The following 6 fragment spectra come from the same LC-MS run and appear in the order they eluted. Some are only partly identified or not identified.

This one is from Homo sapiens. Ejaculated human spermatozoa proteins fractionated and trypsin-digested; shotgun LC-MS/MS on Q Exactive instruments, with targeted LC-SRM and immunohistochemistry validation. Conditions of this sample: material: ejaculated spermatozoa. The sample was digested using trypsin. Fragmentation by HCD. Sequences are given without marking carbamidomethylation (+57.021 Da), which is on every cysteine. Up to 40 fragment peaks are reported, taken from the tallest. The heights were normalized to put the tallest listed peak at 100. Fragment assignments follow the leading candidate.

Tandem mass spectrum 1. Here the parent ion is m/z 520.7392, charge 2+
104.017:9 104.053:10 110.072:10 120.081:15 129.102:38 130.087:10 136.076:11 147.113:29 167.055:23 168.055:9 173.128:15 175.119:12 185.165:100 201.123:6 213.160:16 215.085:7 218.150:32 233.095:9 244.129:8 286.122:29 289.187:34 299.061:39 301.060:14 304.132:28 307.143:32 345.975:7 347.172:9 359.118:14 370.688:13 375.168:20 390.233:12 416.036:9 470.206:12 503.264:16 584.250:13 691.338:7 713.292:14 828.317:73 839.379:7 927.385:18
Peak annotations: 129.102 = y1-18 | 130.087 = y1-17 | 136.076 = immonium Y | 147.113 = y1 | 185.165 = a2 | 213.160 = b2 | 307.143 = y2 | 359.118 = internal-DEN | 470.206 = y3 | 584.250 = y4 | 713.292 = y5 | 828.317 = y6 | 927.385 = y7
Likeliest peptide: LVDENYCK
Estimated confidence: 99%
Residues whose order the peaks leave open: none

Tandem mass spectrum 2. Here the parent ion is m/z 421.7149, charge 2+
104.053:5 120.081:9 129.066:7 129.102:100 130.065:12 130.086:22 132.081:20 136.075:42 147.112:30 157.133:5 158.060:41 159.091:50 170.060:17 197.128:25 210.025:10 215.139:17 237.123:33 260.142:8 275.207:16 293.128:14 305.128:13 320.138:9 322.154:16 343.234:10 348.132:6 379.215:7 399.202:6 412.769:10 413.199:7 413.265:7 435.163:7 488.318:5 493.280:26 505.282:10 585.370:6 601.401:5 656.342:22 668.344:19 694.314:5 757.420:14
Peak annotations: 104.053 = immonium M | 129.102 = y1-18 | 130.086 = y1-17 | 136.075 = immonium Y | 147.112 = y1 | 159.091 = immonium W | 275.207 = y2 | 322.154 = a2 | 413.199 = precursor-17^2 | 493.280 = y4 | 656.342 = y5
Likeliest peptide: WYSMKK
Estimated confidence: 95%
Residues whose order the peaks leave open: S3-M4

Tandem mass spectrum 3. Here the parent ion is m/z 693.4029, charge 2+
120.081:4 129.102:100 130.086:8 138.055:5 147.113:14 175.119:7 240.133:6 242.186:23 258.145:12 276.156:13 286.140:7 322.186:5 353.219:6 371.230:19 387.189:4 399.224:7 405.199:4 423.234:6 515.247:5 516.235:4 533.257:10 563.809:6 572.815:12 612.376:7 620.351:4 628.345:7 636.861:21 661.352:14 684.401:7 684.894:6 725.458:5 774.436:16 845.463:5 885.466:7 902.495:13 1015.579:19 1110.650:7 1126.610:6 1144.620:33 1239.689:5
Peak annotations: 129.102 = y1-18 | 130.086 = y1-17 | 147.113 = y1 | 242.186 = b2 | 258.145 = y2-18 | 276.156 = y2 | 353.219 = b3-18 | 371.230 = b3 | 387.189 = y3-18 | 405.199 = y3 | 515.247 = y4-18 | 516.235 = y4-17 | 533.257 = y4 | 563.809 = y9-18^2 | 572.815 = y9^2 | 612.376 = b5 | 620.351 = b10^2 | 628.345 = y10-17^2 | 636.861 = y10^2 | 661.352 = y5 | 684.401 = precursor-18^2 | 684.894 = precursor-17^2 | 725.458 = b6 | 774.436 = y6 | 885.466 = y7-17 | 902.495 = y7 | 1015.579 = y8 | 1110.650 = b9 | 1126.610 = y9-18 | 1144.620 = y9 | 1239.689 = b10
Likeliest peptide: LKELQLKQEEK
Estimated confidence: 99%
Residues whose order the peaks leave open: none

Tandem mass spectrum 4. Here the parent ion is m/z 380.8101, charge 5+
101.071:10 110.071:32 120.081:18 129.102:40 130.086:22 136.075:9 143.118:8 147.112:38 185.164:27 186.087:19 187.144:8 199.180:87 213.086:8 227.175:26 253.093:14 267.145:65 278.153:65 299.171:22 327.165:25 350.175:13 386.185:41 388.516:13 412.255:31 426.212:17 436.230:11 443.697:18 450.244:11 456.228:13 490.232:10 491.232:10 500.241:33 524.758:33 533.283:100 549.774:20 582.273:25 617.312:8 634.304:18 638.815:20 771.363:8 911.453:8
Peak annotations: 101.071 = immonium Q | 110.071 = immonium H | 129.102 = y1-18 | 130.086 = y1-17 | 147.112 = y1 | 186.087 = internal-QG | 199.180 = a2 | 213.086 = internal-PD | 227.175 = b2 | 253.093 = internal-DH | 278.153 = y2 | 299.171 = internal-IQG | 350.175 = y9^3 | 388.516 = y10^3 | 412.255 = b4 | 426.212 = y11^3 | 456.228 = y8^2 | 490.232 = y4 | 524.758 = y9^2 | 582.273 = y10^2 | 638.815 = y11^2 | 911.453 = y8
Likeliest peptide: LIQGLVLDHGARHPDMK
Estimated confidence: 99%
Residues whose order the peaks leave open: Q3-G4, L5-V6, G10-H13, P14-D15

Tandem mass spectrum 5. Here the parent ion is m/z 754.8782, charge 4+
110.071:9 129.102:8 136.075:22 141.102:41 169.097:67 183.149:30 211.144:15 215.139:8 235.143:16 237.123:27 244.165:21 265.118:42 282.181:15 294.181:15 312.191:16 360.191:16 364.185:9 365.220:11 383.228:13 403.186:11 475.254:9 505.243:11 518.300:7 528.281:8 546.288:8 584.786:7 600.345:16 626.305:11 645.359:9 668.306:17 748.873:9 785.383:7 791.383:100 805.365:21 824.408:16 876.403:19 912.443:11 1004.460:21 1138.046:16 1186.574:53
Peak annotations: 110.071 = immonium H | 129.102 = y1-18 | 136.075 = immonium Y | 141.102 = a2 | 169.097 = b2 | 183.149 = internal-PI-28 | 211.144 = internal-PI | 215.139 = internal-IT | 237.123 = internal-TY-28 | 244.165 = y2 | 265.118 = internal-TY | 282.181 = b3 | 294.181 = internal-VPP | 312.191 = internal-PIT | 360.191 = internal-YVP | 364.185 = internal-TYV | 365.220 = b4-18 | 383.228 = b4 | 403.186 = y6^2 | 475.254 = internal-PITY | 505.243 = y4 | 518.300 = a5 | 528.281 = b5-18 | 546.288 = b5 | 645.359 = b6 | 668.306 = y5 | 791.383 = y20^3 | 805.365 = y6 | 824.408 = y21^3 | 876.403 = y7 | 912.443 = y23^3 | 1004.460 = y8 | 1138.046 = y19^2 | 1186.574 = y20^2
Likeliest peptide: APITYVPPEDRMDLLTTVQAHYTCPK
Estimated confidence: 90%
Residues whose order the peaks leave open: A1-P2, P8-V18, T23-C24, P25-K26

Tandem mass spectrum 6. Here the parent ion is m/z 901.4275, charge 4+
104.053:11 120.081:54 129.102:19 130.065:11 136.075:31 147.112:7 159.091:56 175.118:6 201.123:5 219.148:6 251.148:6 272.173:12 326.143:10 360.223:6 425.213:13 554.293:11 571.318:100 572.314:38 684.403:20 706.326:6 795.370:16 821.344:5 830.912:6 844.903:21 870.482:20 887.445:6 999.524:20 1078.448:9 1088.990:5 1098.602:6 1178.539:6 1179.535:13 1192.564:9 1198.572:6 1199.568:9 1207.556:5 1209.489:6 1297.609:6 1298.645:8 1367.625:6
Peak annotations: 104.053 = immonium M | 120.081 = immonium F | 129.102 = y1-18 | 136.075 = immonium Y | 147.112 = y1 | 159.091 = immonium W | 326.143 = internal-PNN | 360.223 = y3 | 425.213 = internal-PNNV | 554.293 = y5-17 | 571.318 = y5 | 684.403 = y6 | 706.326 = b6 | 821.344 = b7 | 870.482 = y7 | 999.524 = y8 | 1078.448 = b9 | 1088.990 = b19-18^2 | 1098.602 = y9 | 1209.489 = b10
Likeliest peptide: MSMKEVDEQMLN(deam)VQNKNSSYFVEWIPNNVK
Estimated confidence: 25%
Runners-up: MSMKEVDEQMLNVQNKN(deam)SSYFVEWIPNNVK - 25%; MSMKEVDEQMLNVQN(deam)KNSSYFVEWIPNNVK - 25%; MSMKEVDEQMLNVQ(deam)NKNSSYFVEWIPNNVK - 15%